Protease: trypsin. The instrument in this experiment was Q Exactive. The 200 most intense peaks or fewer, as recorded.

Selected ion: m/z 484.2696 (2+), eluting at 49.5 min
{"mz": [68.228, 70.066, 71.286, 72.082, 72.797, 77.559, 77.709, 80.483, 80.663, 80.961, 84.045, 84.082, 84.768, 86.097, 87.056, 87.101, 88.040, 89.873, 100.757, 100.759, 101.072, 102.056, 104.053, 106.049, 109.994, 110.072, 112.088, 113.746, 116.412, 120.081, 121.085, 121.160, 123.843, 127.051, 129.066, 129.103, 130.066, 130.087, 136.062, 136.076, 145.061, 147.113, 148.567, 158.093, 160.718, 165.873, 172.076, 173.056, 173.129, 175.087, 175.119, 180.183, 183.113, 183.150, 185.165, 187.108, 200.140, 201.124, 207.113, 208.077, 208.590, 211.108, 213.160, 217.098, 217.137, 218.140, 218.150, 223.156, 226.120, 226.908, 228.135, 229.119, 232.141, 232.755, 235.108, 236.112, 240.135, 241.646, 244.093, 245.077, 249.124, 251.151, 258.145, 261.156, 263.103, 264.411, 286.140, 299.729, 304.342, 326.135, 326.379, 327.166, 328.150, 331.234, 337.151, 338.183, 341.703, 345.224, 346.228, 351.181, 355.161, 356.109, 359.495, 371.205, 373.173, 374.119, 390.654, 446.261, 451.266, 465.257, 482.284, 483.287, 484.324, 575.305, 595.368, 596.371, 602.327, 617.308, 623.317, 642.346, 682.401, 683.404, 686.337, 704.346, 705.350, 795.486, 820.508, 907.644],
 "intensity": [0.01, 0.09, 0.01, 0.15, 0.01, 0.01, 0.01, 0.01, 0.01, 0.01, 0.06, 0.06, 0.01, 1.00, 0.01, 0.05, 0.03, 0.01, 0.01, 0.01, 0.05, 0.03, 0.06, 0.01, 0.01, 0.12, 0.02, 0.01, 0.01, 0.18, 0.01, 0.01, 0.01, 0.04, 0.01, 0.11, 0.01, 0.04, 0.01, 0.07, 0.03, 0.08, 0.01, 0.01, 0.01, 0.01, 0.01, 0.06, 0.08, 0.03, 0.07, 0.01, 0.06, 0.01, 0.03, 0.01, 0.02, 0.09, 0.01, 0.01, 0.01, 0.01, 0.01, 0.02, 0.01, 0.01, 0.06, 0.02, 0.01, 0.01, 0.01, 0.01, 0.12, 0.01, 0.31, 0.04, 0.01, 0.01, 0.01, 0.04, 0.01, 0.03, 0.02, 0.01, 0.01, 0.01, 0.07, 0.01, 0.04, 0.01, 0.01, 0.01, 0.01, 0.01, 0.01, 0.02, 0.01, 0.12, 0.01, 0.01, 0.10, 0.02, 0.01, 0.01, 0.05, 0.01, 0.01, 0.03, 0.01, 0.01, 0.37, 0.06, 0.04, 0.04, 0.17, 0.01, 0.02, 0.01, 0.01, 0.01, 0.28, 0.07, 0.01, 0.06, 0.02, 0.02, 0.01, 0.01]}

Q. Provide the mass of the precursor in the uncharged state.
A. The expression (m/z − 1.00728) × 2 evaluates to 966.525 Da.

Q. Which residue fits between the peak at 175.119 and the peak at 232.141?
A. Subtraction gives 57.022, which matches the residue mass of glycine (G) (57.021).

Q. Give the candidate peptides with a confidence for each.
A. GDLSIHIGR (confidence 99%)

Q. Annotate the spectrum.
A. immonium L/I at 86.10, immonium L/I M+1 at 87.10, immonium D at 88.04, immonium H at 110.07, immonium R-NH3 at 112.09, a2 at 145.06, y1-NH3 at 158.09, b2 at 173.06, LS-CO internal at 173.13, y1 at 175.12, LS-H2O internal at 183.11, LS internal at 201.12, IH-CO internal at 223.16, DL internal at 229.12, y2 at 232.14, y4^2+ at 241.65, IH internal at 251.15, a3 at 258.15, b3 at 286.14, SIH internal at 338.18, y6^2+ at 341.70, y3 at 345.22, y3 M+1 at 346.23, b4-H2O at 355.16, b4 at 373.17, LSIH internal at 451.27, y4-NH3 at 465.26, y4 at 482.28, y4 M+1 at 483.29, y5 at 595.37, y5 M+1 at 596.37, b6 at 623.32, y6 at 682.40, y6 M+1 at 683.40, y7 at 795.49